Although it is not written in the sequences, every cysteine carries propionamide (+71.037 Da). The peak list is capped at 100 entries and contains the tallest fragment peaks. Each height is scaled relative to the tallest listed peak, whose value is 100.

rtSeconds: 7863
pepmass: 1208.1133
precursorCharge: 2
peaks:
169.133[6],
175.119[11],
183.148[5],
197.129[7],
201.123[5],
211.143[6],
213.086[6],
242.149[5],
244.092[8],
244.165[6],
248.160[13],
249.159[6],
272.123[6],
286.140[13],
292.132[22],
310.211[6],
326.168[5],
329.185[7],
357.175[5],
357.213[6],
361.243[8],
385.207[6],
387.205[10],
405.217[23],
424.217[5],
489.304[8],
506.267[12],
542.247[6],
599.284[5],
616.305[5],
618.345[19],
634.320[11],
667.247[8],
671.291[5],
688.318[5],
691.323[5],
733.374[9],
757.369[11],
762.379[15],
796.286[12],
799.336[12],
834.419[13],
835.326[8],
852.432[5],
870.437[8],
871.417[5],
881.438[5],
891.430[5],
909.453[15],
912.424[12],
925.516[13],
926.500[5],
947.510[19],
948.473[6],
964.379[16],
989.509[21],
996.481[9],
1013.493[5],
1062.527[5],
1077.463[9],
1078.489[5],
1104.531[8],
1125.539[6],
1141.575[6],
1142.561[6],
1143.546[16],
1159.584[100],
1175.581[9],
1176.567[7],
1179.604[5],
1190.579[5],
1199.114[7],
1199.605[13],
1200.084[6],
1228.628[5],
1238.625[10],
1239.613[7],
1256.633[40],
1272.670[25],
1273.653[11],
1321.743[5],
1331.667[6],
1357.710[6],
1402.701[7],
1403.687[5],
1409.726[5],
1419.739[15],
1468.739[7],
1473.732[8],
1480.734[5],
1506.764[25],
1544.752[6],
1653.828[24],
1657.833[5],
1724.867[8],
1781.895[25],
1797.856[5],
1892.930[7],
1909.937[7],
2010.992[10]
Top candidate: M[Dioxidation]KLTQGAFSFLPDLTDEQITK 0.85
Chemical formula: C107H171N25O36S; Explained intensity: 62%; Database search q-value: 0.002
Fragment matches: 183.148 int. LP-CO | 211.143 int. LP | 213.086 int. PD | 242.149 int. QI | 248.160 y2 | 292.132 b2 | 361.243 y3 | 387.205 b3-H2O | 405.217 b3 | 489.304 y4 | 506.267 b4 | 542.247 int. PDLTD | 616.305 b5-H2O | 618.345 y5 | 634.320 b5 | 671.291 int. PDLTDE | 733.374 y6 | 762.379 b7 | 834.419 y7 | 891.430 b8-H2O | 909.453 b8 | 947.510 y8 | 996.481 b9 | 1062.527 y9 | 1125.539 b10-H2O | 1141.575 y10-H2O | 1142.561 y10-NH3 | 1143.546 b10 | 1159.584 y10 | 1199.114 prec-H2O^2+ | 1199.605 prec-NH3^2+ | 1238.625 b11-H2O | 1239.613 b11-NH3 | 1256.633 b11 | 1272.670 y11 | 1402.701 y12-NH3 | 1419.739 y12 | 1468.739 b13 | 1506.764 y13 | 1653.828 y14 | 1724.867 y15 | 1781.895 y16 | 1797.856 b16 | 1892.930 y17-NH3 | 1909.937 y17 | 2010.992 y18

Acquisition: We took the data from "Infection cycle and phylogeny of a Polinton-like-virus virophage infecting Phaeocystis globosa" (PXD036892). Sample conditions: method: Q Exactive HF. The protein sample was treated with trypsin for digestion. Fragmented using HCD.